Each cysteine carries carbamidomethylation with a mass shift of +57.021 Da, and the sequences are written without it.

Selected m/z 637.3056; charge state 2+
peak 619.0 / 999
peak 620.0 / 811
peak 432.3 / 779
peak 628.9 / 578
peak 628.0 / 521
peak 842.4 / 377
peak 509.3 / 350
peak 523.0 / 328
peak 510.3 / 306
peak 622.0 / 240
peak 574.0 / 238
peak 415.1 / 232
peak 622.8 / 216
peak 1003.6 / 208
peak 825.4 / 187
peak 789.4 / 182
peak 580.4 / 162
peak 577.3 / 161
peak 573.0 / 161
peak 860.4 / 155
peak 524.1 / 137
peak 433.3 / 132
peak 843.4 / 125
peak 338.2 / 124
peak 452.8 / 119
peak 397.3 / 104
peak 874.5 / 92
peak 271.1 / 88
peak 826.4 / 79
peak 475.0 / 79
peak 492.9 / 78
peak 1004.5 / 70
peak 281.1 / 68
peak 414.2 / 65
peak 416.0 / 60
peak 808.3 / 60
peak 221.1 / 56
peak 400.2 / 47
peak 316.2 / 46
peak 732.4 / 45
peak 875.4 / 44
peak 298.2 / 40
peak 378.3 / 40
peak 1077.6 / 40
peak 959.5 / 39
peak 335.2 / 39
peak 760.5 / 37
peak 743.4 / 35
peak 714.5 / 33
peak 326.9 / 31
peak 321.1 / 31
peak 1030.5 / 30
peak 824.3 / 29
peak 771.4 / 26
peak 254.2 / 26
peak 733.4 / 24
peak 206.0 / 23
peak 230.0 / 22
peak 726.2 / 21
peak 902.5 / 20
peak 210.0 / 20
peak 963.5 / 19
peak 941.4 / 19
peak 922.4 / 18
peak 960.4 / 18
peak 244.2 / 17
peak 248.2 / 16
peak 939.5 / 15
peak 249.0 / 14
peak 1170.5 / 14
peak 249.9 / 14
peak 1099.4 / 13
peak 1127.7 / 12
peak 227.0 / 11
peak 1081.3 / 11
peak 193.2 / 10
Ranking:
#1 [Formyl]-NKENDNVPSTK (good, 85%)
#2 NK[Formyl]ENDNVPSTK (speculative, 5%)
Localization is not certain.
Calculated mass: 1272.5946 Da | Intensity explained: 31% | Bond coverage: 6 of 10 | Protein: Transcription regulatory protein SNF12 (SNF12, P53628) | Species: Saccharomyces cerevisiae | Neutral mass: 1272.597 Da | Stretches of unproven order: N1-K2, D5-V7, T10-K11
Annotation (top candidate): y2-18 230.0, y2 248.2, b2-17 254.2, b2 271.1, y3 335.2, b3 400.2, y4-18 414.2, y4 432.3, y4 M+1 433.3, prec-18^2 628.0, b6-17 726.2, y7 760.5, b7-18 824.3, b7-17 825.4, b7-17 M+1 826.4, b7 842.4, b7 M+1 843.4, y8 874.5, y8 M+1 875.4, b8 939.5, y9 1003.6, y9 M+1 1004.5

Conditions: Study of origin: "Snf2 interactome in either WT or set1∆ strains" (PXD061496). The biological source of the sample is Saccharomyces cerevisiae. Experimental condition: material: Snf2-GFP affinity purification; extract: GFP nanobody pull-down, in-gel trypsin digest. enzyme=trypsin. Data were collected on Orbitrap Fusion. The fragment scans are low resolution (about ±0.5 m/z).